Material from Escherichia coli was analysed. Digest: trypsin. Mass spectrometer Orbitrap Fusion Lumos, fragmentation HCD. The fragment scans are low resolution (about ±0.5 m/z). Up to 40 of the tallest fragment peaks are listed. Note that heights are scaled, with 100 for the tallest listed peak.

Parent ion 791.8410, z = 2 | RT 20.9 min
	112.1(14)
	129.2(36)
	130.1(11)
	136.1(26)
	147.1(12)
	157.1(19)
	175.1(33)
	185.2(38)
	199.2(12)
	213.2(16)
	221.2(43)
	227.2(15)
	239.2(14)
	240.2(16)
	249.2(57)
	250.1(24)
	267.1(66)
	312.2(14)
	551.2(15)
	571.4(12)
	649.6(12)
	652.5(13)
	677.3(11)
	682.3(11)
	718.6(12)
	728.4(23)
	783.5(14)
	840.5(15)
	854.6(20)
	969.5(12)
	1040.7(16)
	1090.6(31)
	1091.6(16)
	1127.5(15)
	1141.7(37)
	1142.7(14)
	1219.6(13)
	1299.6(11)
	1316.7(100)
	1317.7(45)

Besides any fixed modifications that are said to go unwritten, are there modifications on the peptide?
Modifications to report: none.

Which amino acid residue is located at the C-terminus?
Arginine, symbol R.

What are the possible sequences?
EHPESYYSFMHR [99%]

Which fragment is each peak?
immonium Y at 136.1; y1-H2O at 157.1; y1 at 175.1; a2 at 239.2; b2-H2O at 249.2; b2 at 267.1; y2 at 312.2; y5 at 677.3; y11-H2O 2+ at 718.6; y6 at 840.5; y8 at 1090.6; y8 M+1 at 1091.6; y9 at 1219.6; y10-NH3 at 1299.6; y10 at 1316.7; y10 M+1 at 1317.7

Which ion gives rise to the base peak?
For m/z 1316.7, the assignment is y10: the last 10 residues (PESYYSFMHR), charge 1+.